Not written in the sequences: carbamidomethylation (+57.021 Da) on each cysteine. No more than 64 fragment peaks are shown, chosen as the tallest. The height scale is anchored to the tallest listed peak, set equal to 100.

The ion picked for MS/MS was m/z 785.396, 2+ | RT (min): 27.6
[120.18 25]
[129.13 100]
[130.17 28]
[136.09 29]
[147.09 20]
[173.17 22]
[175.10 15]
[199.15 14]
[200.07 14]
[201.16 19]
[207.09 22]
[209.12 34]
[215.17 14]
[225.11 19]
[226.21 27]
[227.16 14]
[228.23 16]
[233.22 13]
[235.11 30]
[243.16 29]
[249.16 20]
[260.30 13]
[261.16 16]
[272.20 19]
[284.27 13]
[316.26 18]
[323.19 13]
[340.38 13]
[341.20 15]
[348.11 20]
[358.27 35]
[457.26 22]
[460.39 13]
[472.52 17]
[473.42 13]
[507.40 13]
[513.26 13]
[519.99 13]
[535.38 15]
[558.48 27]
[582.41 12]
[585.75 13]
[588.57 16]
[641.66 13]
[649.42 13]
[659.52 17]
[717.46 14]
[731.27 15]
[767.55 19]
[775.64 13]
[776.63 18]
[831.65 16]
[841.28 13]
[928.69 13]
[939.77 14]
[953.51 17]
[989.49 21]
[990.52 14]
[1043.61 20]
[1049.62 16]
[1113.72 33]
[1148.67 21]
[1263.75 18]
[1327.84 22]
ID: NKDVSTEM[Oxidation]IEFLK
How sure: 99%
Competing matches: none close
Chemical formula: C68H112N16O24S; Matched intensity: 32%; Protein: Chaperone protein HtpG (htpG, P57555)
Annotated peaks:
[120.18 25] "F immonium"
[129.13 100] "y1-H2O"
[130.17 28] "?"
[136.09 29] "?"
[147.09 20] "y1"
[173.17 22] "?"
[175.10 15] "?"
[199.15 14] "?"
[200.07 14] "?"
[201.16 19] "?"
[207.09 22] "?"
[209.12 34] "?"
[215.17 14] "a2"
[225.11 19] "b2-H2O"
[226.21 27] "b2-NH3"
[227.16 14] "?"
[228.23 16] "?"
[233.22 13] "?"
[235.11 30] "?"
[243.16 29] "b2"
[249.16 20] "?"
[260.30 13] "y2"
[261.16 16] "?"
[272.20 19] "?"
[284.27 13] "?"
[316.26 18] "?"
[323.19 13] "?"
[340.38 13] "?"
[341.20 15] "b3-NH3"
[348.11 20] "?"
[358.27 35] "b3"
[457.26 22] "b4"
[460.39 13] "?"
[472.52 17] "?"
[473.42 13] "?"
[507.40 13] "?"
[513.26 13] "?"
[519.99 13] "?"
[535.38 15] "?"
[558.48 27] "?"
[582.41 12] "?"
[585.75 13] "?"
[588.57 16] "?"
[641.66 13] "?"
[649.42 13] "y5"
[659.52 17] "?"
[717.46 14] "?"
[731.27 15] "?"
[767.55 19] "?"
[775.64 13] "?"
[776.63 18] "precursor-H2O²⁺"
[831.65 16] "?"
[841.28 13] "?"
[928.69 13] "?"
[939.77 14] "?"
[953.51 17] "?"
[989.49 21] "?"
[990.52 14] "?"
[1043.61 20] "?"
[1049.62 16] "?"
[1113.72 33] "y9"
[1148.67 21] "?"
[1263.75 18] "?"
[1327.84 22] "y11"

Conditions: organism=Buchnera aphidicola str. APS (Acyrthosiphon pisum). Sample details: strain: APS (symbiont of Acyrthosiphon pisum); material: Buchnera cells isolated from pea aphids; host: Acyrthosiphon pisum line LSR1, 4th instar. Proteolytic enzyme: trypsin. Instrument | Orbitrap Fusion. Fragment tolerance: 0.5 m/z.